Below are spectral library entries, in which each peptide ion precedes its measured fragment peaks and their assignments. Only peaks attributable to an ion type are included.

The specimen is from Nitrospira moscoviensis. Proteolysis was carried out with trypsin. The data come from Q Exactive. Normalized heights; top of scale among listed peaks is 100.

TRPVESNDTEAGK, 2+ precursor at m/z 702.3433
1) (102.056 : 14) E immonium
2) (129.103 : 65) y1-18
3) (130.087 : 30) y1-17
4) (147.113 : 51) y1
5) (186.124 : 28) y2-18
6) (187.109 : 12) y2-17
7) (197.129 : 8) internal PV
8) (204.135 : 100) y2
9) (241.130 : 43) b2-17
10) (258.156 : 34) b2
11) (275.171 : 78) y3
12) (404.215 : 14) y4
13) (454.277 : 11) b4
14) (505.259 : 23) y5
15) (583.321 : 13) b5
16) (899.425 : 44) b8
17) (1000.459 : 13) b9
18) (1129.512 : 36) b10
19) (1200.545 : 15) b11
Probability: 99%

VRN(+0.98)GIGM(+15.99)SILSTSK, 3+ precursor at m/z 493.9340
1) (129.103 : 67) y1-18
2) (130.087 : 19) y1-17
3) (143.118 : 10) internal GI-28
4) (147.113 : 35) y1
5) (171.077 : 10) internal ST-18
6) (171.113 : 9) internal GI
7) (173.129 : 41) internal SI-28
8) (189.088 : 4) internal ST
9) (199.181 : 11) internal IL-28
10) (201.124 : 28) internal SI
11) (205.065 : 7) internal GM(+15.99)
12) (216.134 : 14) y2-18
13) (227.175 : 4) internal IL
14) (234.145 : 47) y2
15) (239.151 : 19) b2-17
16) (256.178 : 23) b2
17) (314.208 : 5) internal SIL
18) (317.182 : 6) y3-18
19) (335.193 : 32) y3
20) (371.204 : 39) b3
21) (373.186 : 4) b7(2+)
22) (404.214 : 6) y4-18
23) (407.698 : 7) b8-18(2+)
24) (422.225 : 64) y4
25) (428.227 : 18) b4
26) (513.315 : 26) a5
27) (517.300 : 13) y5-18
28) (535.310 : 100) y5
29) (541.311 : 26) b5
30) (570.338 : 7) a6
31) (598.332 : 76) b6
32) (648.394 : 17) y6
33) (735.427 : 34) y7
34) (745.369 : 16) b7
35) (768.401 : 7) b8-64
36) (804.402 : 8) a8
37) (814.388 : 15) b8-18
38) (832.400 : 15) b8
Probability: 98%

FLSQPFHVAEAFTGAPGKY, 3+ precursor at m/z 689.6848
1) (212.103 : 11) internal TGA-18
2) (226.118 : 5) internal GAP
3) (230.113 : 12) internal TGA
4) (233.165 : 100) a2
5) (261.161 : 31) b2
6) (283.177 : 81) internal PGK
7) (310.178 : 21) y2
8) (367.199 : 8) y3
9) (371.196 : 7) internal VAEA
10) (382.189 : 16) internal PFH
11) (412.202 : 5) y8-17(2+)
12) (464.252 : 77) y4
13) (481.260 : 11) internal PFHV
14) (535.290 : 7) y5
15) (592.311 : 11) y6
16) (693.358 : 8) y7
17) (1111.543 : 8) y11
18) (1210.619 : 6) y12
19) (1227.621 : 7) b11
Probability: 99%